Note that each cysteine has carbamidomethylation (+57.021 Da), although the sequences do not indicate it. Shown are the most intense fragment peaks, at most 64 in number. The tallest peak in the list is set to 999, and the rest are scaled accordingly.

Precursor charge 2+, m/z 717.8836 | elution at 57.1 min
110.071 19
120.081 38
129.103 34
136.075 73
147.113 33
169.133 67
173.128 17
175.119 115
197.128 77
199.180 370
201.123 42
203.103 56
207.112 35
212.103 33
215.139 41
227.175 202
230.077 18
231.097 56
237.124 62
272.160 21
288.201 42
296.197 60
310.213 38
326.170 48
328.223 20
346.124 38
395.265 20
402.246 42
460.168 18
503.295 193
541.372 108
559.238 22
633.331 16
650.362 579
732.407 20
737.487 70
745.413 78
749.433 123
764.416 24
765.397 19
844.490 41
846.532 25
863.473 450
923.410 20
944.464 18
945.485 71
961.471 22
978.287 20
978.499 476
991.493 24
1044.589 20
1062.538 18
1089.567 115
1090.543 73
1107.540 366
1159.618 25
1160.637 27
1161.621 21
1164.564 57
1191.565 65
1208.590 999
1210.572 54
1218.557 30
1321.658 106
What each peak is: 175.119 [y1]; 288.201 [y2]; 402.246 [y3]; 503.295 [y4]; 650.362 [y5]; 749.433 [y6]; 863.473 [y7]; 978.499 [y8]; 1107.540 [y9]; 1208.590 [y10]; 227.175 [b2]; 328.223 [b3]; 633.331 [y5-NH3]; 732.407 [y6-NH3]; 961.471 [y8-NH3]; 1191.565 [y10-NH3]; 310.213 [b3-H2O]; 199.180 [a2]; 197.128 [internal-LT-H2O]; 203.103 [internal-TE-CO]; 215.139 [internal-LT]; 230.077 [internal-DN]; 231.097 [internal-TE]; 346.124 [internal-TED]; 460.168 [internal-TEDN]; 120.081 [imm F]
Proposed peptide: ILTEDNVFTNLR
Match confidence: almost certain
Lower-ranked matches: none
Precursor mass error: +0.8 ppm
Taxon: Apis mellifera
Neutral mass: 1433.753 Da

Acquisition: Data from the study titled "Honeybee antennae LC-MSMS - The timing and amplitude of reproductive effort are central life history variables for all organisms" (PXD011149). Species sampled: Apis mellifera. enzyme=trypsin. The peptides were measured on Q Exactive.